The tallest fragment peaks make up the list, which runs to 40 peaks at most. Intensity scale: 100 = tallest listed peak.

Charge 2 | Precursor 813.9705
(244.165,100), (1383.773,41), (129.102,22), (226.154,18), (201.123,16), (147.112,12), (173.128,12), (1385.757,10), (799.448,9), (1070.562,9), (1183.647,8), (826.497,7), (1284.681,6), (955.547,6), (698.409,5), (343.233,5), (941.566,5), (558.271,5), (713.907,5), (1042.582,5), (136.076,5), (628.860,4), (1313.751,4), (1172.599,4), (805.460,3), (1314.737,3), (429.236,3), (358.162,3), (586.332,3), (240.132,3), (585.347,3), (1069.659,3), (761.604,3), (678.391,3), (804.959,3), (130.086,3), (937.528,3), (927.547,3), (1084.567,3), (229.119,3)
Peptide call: SLLDEKLKDEIVPK, very strong
Mods: none
Precursor error: +1.5 ppm
Explained intensity: 77%
Protein match: ATP-dependent protease ATPase subunit HslU (hslU, A0ABM5LW89)
Position in protein: 40-53
Precursor neutral mass: 1625.926 Da
Residues the ladder does not order: S1-L2, L3-D4, E10-I11
Peak assignments: 244.17 y2; 1383.77 b12; 129.10 y1-H2O; 226.15 y2-H2O; 201.12 b2; 147.11 y1; 173.13 a2; 799.45 b7; 1284.68 b11; 343.23 y3; 941.57 y8; 558.27 b5; 713.91 y12++; 1042.58 b9; 805.46 precursor-NH3++; 429.24 b4; 358.16 internal-LDE; 1069.66 y9; 804.96 precursor-H2O++; 130.09 y1-NH3; 927.55 b8; 229.12 internal-LD

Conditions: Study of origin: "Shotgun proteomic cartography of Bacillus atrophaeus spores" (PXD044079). Sample: Bacillus atrophaeus ATCC 9372. Sample details: strain: ATCC 9372; material: spores; extract: SDS-PAGE single band, trypsin digest. enzyme=trypsin. Measured on Q Exactive HF.